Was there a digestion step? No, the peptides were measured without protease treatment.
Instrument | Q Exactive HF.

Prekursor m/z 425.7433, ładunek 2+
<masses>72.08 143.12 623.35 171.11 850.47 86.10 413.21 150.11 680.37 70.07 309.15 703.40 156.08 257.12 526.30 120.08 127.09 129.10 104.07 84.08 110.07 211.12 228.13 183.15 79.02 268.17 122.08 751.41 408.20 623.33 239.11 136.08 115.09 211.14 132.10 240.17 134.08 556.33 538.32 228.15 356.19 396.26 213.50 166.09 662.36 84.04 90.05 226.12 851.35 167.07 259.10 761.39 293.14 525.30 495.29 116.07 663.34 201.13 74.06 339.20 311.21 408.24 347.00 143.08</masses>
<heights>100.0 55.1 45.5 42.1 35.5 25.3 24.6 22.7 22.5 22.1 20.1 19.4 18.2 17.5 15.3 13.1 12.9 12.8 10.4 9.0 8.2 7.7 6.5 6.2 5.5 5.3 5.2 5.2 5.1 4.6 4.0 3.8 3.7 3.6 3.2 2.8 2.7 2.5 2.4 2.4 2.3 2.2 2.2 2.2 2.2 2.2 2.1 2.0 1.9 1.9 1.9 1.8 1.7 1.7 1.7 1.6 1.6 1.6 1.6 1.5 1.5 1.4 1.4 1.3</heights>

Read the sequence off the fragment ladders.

The precursor at m/z 425.7433, charge 2+, has a neutral mass of 849.472 Da.

From the C-terminus, the y series, with water plus one proton (19.018) as its origin:
y1 156.08: +137.06 = H
y2 257.12: +101.04 = T
y3 356.19: +99.07 = V
y4 413.21: +57.02 = G
y5 526.30: +113.09 = L/I
y6 623.35: +97.05 = P
y7 680.37: +57.02 = G
y8 751.41: +71.04 = A
MH+ - last y ion: 99.07 = V

b series, read from the N-terminus, starting from a proton (1.007):
b2 171.11: +170.10 = tentatively A + V, or G + L/I, order unknown
b3 228.13: +57.02 = G
b ion 495.29: +267.16 = an open gap
The gap from the last b ion to the whole peptide (MH+, less water) is 337.18, which corresponds to an open gap

VAGPLGVTH, calculated mass 849.471 Da, is the peptide that was matched. The ladders do not distinguish L from I.

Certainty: 0.99
Peak identities: y1 = 156.08 | y2 = 257.12 | y3 = 356.19 | y4 = 413.21 | y5 = 526.30 | y6 = 623.35 | y7 = 680.37 | y8 = 751.41 | b2 = 171.11 | b3 = 228.13 | b6 = 495.29 | y2-H2O = 239.11 | y7-H2O = 662.36 | a2 = 143.12 | int PL-CO = 183.15 | int PL = 211.14 | int AGP = 226.12 | int GPL = 268.17 | int AGPL = 339.20 | immonium P = 70.07 | immonium V = 72.08 | immonium T = 74.06 | immonium L/I = 86.10 | immonium H = 110.07